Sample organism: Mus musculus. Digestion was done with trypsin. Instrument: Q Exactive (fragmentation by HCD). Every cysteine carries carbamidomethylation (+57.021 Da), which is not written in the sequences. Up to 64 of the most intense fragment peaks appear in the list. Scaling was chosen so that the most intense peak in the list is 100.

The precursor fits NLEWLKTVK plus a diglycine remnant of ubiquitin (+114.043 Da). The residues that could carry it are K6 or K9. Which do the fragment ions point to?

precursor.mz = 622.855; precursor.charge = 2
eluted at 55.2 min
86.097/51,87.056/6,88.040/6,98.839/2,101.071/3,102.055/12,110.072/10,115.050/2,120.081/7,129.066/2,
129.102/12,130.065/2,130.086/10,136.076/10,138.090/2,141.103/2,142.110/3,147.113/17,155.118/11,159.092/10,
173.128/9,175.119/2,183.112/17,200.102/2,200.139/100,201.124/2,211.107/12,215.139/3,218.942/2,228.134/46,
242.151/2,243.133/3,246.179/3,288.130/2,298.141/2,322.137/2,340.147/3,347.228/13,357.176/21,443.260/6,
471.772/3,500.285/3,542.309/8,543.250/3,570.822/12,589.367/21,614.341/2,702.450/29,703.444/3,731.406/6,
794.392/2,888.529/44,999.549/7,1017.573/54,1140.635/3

For y1 at 147.113, y2 at 246.179 and y3 at 347.228, K6 gives a match and placement on K9 gives none. The modified residue is K6: NLEWLK[GG]TVK.

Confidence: very strong, 99%
Fragment matches:
86.10 → immonium L/I
87.06 → a1
102.06 → immonium E
129.10 → y1-H2O
130.09 → y1-NH3
147.11 → y1
159.09 → immonium W
173.13 → TV-CO internal
183.11 → TV-H2O internal
200.14 → a2
201.12 → TV internal
211.11 → b2-NH3
215.14 → LE-CO internal
228.13 → b2
243.13 → LE internal
246.18 → y2
340.15 → b3-NH3
347.23 → y3
357.18 → b3
443.26 → K[GG]TV internal
500.29 → y7-H2O^2+
542.31 → WLK[GG] internal
543.25 → b4
589.37 → y4
614.34 → precursor-NH3^2+
702.45 → y5
888.53 → y6
1017.57 → y7